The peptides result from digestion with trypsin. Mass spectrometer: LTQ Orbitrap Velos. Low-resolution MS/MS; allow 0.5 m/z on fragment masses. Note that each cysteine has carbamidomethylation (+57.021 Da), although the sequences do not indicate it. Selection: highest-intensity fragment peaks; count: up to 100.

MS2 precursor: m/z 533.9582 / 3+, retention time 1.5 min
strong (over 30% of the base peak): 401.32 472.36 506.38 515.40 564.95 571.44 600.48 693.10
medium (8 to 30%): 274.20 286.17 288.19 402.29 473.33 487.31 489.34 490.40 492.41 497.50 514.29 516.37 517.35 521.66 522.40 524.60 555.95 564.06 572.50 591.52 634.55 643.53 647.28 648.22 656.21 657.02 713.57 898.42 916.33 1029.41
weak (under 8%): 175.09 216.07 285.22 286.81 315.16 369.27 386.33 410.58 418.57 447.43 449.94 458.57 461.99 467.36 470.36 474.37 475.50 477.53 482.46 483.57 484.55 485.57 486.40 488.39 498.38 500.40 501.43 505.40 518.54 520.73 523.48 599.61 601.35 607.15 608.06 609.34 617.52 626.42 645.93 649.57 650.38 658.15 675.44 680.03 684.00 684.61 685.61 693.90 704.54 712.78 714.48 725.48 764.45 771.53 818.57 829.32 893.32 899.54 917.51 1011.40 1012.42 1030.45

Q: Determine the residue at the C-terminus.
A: Arginine, symbol R.

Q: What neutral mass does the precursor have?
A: Applying (m/z − 1.00728) × 3 yields 1598.853 Da.

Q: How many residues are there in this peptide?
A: 15 amino acid residues.

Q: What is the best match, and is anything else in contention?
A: NTVGDNLDSLVAILR
Certainty: confident

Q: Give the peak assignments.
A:
175.09	y1
288.19	y2
401.32	y3
472.36	y4
571.44	y5
286.17	y5 2+
771.53	y7
386.33	y7 2+
500.40	y9 2+
643.53	y12 2+
693.10	y13 2+
216.07	b2
315.16	b3
487.31	b5
829.32	b8
916.33	b9
1029.41	b10
515.40	b10 2+
564.95	b11 2+
600.48	b12 2+
657.02	b13 2+
713.57	b14 2+
634.55	y12-H2O 2+
898.42	b9-H2O
506.38	b10-H2O 2+
555.95	b11-H2O 2+
591.52	b12-H2O 2+
402.29	y3 isotope
473.33	y4 isotope
572.50	y5 isotope
899.54	b9-H2O isotope
917.51	b9 isotope
1030.45	b10 isotope